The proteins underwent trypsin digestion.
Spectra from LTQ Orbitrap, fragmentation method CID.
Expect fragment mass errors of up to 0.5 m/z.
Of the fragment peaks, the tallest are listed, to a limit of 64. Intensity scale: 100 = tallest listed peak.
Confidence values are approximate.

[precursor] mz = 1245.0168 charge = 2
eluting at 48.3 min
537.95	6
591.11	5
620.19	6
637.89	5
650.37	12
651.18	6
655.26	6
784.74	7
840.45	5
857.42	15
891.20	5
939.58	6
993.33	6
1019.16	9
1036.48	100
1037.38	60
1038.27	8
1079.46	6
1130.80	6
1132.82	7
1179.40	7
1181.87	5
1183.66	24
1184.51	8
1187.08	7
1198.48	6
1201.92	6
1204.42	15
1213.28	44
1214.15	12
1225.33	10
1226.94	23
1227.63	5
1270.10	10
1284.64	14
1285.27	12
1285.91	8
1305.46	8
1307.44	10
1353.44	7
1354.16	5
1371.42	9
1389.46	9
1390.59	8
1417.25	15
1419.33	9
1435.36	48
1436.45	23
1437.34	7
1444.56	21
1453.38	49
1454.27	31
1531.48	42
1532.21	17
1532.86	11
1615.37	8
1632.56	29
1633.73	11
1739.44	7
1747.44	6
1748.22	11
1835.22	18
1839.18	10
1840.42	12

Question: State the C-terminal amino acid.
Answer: K = lysine.

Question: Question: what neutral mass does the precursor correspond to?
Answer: 2488.019 Da. Working: subtract the proton mass 1.00728 from the m/z, then multiply by 2.

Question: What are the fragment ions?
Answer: 650.37 is y5, 939.58 is y8 +SSD, 1036.48 is y9 +P, 1183.66 is y10 +F, 1284.64 is y11 +T, 1444.56 is y12 +C[+57.0215], 1531.48 is y13 +S, 1632.56 is y14 +T, 655.26 is b6, 857.42 is b8 +SD, 1453.38 is b13, 651.18 is y5 iso1, 1037.38 is y9 iso1, 1184.51 is y10 iso1, 1454.27 is b13 iso1, 1633.73 is y14 iso1

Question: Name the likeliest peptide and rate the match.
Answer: {"SM[+15.9949]SSM[+15.9949]VSDTSC[+57.0215]TFPSSDGIFWK": "99%"}

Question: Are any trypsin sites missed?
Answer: No.